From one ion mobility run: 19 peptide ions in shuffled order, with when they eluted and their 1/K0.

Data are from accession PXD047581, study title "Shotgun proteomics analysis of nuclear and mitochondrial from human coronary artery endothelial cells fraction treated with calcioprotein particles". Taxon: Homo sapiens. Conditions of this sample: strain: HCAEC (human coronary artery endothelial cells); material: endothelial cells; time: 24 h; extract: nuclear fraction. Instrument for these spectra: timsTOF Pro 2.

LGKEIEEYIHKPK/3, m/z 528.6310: 16.4 min, 1/K0 0.810
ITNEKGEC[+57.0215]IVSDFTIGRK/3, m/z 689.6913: 23.8 min, 1/K0 0.962
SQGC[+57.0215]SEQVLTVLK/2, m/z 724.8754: 26.3 min, 1/K0 0.997
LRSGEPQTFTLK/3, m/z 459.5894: 16.0 min, 1/K0 0.734
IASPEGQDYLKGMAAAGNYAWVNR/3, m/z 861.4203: 38.5 min, 1/K0 0.974
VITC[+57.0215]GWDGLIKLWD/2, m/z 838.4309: 51.4 min, 1/K0 1.066
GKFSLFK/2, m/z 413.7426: 17.1 min, 1/K0 0.758
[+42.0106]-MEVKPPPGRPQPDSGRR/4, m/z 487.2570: 12.6 min, 1/K0 0.843
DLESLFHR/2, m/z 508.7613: 29.0 min, 1/K0 0.841
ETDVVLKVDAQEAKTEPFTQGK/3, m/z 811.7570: 26.3 min, 1/K0 0.999
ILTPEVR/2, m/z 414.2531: 16.1 min, 1/K0 0.779
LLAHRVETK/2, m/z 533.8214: 7.2 min, 1/K0 0.870
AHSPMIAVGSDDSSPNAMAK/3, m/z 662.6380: 19.2 min, 1/K0 0.859
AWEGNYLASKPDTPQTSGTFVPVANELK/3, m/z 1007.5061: 39.0 min, 1/K0 1.011
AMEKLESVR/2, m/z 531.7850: 10.1 min, 1/K0 0.852
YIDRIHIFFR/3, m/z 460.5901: 29.5 min, 1/K0 0.798
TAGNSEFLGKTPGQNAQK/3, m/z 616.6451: 12.0 min, 1/K0 0.841
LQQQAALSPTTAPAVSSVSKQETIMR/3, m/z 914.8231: 29.2 min, 1/K0 1.018
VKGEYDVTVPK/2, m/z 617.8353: 13.6 min, 1/K0 0.938